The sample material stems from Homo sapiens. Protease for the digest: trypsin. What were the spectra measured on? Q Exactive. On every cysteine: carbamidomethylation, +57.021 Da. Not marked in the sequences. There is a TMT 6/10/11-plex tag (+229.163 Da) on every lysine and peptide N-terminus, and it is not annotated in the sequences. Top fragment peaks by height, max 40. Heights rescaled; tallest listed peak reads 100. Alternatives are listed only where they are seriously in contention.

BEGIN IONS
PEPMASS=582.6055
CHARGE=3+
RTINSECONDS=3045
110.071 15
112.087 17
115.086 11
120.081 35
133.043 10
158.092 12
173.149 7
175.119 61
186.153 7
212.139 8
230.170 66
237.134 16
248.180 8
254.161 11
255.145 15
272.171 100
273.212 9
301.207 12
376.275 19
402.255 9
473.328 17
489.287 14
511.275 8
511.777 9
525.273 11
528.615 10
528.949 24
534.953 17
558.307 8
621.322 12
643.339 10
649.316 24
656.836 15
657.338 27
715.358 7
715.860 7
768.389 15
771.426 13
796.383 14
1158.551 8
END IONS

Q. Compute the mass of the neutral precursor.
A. M = (m/z − 1.00728) × 3 = 1744.795 Da.

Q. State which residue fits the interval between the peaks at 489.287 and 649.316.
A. The step is 160.029; cysteine (C) with carbamidomethylation has residue mass 160.031 and matches it.

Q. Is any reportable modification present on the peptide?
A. Yes, the peptide has oxidation on M9 and phosphorylation on T10.

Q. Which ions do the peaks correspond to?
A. y1 (175.119), y2 (272.171), b1 (301.207), b2 (402.255), b3 (489.287), b4 (649.316), b5 (796.383), b7 2+ (525.273), y1-NH3 (158.092), y2-H2O (254.161), y2-NH3 (255.145), a1 (273.212), a4 (621.322), a5 (768.389), imm R-NH3 (112.087), imm F (120.081), imm C(cam) (133.043), whole tag (230.170)

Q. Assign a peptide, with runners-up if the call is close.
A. ATSCFPRPM(ox)T(ph)PR, 99%